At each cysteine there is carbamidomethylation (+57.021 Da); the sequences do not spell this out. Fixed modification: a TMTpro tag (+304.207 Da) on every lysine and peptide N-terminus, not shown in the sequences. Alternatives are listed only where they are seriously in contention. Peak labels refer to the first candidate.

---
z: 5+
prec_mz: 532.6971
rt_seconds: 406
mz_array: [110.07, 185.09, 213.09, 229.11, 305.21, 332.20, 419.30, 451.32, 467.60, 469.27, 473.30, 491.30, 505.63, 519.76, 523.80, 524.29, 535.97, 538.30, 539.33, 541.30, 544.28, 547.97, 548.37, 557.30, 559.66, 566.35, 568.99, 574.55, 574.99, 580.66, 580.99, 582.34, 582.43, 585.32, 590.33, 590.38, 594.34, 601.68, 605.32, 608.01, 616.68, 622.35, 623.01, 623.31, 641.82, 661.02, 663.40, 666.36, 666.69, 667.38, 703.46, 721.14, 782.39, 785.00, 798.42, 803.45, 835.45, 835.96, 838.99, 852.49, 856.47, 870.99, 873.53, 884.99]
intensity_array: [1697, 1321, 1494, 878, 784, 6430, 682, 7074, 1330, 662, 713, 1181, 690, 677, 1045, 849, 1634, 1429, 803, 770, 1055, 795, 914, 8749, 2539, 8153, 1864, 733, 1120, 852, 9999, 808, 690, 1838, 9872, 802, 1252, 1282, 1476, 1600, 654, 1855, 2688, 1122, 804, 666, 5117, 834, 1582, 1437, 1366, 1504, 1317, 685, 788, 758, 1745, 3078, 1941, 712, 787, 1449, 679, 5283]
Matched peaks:
ion	m/z
y1	451.32
y2	566.35
y3	663.40
y3^2	332.20
y7^2	524.29
b3	590.38
b4	703.46
b8^2	594.34
b10^3	467.60
b12^3	538.30
b13^2	835.45
b13^3	557.30
b14^2	884.99
b14^3	590.33
b16^3	666.36
b2-H2O	473.30
b6-CH4SO	873.53
b12-NH3^2	798.42
internal PD-CO	185.09
internal PD	213.09
H immonium	110.07
whole tag	305.21
b16^3 M+1	666.69
b13^2 M+1	835.96
What it could be:
#1 SVVLM[+15.9949]SHLGRPDGVPMPDK, probability 0.99
Elemental formula: C104[13C]14H197N27[15N]4O33S2
Share of listed intensity explained: 57%
From protein: Phosphoglycerate kinase 1 (PGK1, P00558)
Species: Homo sapiens
Precursor neutral mass: 2658.449 Da

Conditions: The sample originates from Homo sapiens. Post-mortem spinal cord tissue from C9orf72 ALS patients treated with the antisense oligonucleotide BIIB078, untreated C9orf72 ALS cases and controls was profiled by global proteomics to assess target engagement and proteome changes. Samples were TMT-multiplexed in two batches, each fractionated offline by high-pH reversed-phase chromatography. The sample: run type: fraction series; material: spinal cord tissue; extract: high-pH reversed-phase peptide fraction; fraction: 06. Digestion: trypsin. Run on Orbitrap Astral, fragmented with HCD.